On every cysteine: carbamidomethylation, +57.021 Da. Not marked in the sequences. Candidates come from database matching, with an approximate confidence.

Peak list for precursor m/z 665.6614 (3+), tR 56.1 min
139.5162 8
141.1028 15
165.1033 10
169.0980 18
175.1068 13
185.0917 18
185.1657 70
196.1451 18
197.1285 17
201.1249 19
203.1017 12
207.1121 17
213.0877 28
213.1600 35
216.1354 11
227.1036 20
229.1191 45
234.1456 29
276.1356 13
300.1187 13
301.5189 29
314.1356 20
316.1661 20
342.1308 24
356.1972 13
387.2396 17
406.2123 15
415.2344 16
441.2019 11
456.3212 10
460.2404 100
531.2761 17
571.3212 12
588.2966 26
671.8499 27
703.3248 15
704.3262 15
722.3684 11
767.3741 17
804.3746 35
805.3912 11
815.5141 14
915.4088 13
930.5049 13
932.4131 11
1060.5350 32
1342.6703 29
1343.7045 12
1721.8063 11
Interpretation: TTDAPAFVIFQTDGAPESK
P(correct): 0.90
Monoisotopic mass: 1993.9633 Da | Precursor error: -0.5 ppm | Bond coverage: 8 of 18 | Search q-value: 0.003 | Measured neutral mass: 1993.962 Da | Order not shown by the fragments: D3-F7, V8-Q11, P16-E17, S18-K19
Peaks accounted for: y4+ 460.2404, y8+ 804.3746, y2+ 234.1456, y6+ 588.2966, int(PAF) 316.1661, int(PES) 314.1356, b2-H2O+ 185.0917, y5+ 531.2761, int(PAFV) 415.2344, b7+ 704.3262, y7+ 703.3248, a2+ 175.1068, b3-H2O+ 300.1187, y9-NH3+ 915.4088, b2+ 203.1017, y2-H2O+ 216.1354

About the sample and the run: Origin (species): Streptomyces peucetius subsp. caesius. For digestion, trypsin was used. Fragmentation was carried out by HCD, with Q Exactive HF as the instrument.